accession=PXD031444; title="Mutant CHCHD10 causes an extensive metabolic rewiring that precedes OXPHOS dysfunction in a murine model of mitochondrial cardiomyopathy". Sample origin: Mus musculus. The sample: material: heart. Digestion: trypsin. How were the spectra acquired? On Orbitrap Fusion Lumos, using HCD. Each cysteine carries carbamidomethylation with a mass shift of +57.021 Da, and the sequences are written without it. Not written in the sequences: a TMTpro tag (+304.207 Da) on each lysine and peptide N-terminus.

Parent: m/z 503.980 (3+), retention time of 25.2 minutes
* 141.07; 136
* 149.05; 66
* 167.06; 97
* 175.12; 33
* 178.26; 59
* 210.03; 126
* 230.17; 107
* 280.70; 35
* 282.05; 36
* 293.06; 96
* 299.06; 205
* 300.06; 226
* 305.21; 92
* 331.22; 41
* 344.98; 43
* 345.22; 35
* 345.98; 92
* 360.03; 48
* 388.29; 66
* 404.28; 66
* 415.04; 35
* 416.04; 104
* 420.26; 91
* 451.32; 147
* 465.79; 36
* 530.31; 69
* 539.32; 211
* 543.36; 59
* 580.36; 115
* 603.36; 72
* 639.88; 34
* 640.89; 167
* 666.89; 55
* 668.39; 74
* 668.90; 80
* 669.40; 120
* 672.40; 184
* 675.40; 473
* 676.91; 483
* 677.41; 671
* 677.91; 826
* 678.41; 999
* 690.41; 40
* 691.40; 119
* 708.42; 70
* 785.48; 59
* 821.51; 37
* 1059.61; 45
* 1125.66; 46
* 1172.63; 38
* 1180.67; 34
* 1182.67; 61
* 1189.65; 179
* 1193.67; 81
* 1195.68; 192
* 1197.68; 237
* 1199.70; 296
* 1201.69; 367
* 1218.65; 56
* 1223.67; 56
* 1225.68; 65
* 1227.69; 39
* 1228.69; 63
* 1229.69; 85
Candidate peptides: {"VREIQEK": 0.90}
Share of listed intensity explained: 13%; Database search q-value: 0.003; Residues whose order the peaks leave open: none
Marked peaks: 672.40 b3-NH3, 451.32 y1, 691.40 y3-NH3, 580.36 y2, 305.21 cleaved tag, 708.42 y3, 530.31 b6++, 404.28 b1, 785.48 b4-NH3, 543.36 b2-NH3, 1059.61 b6, 690.41 y3-H2O, 821.51 y4, 465.79 b5++, 280.70 b2++, 345.22 b3++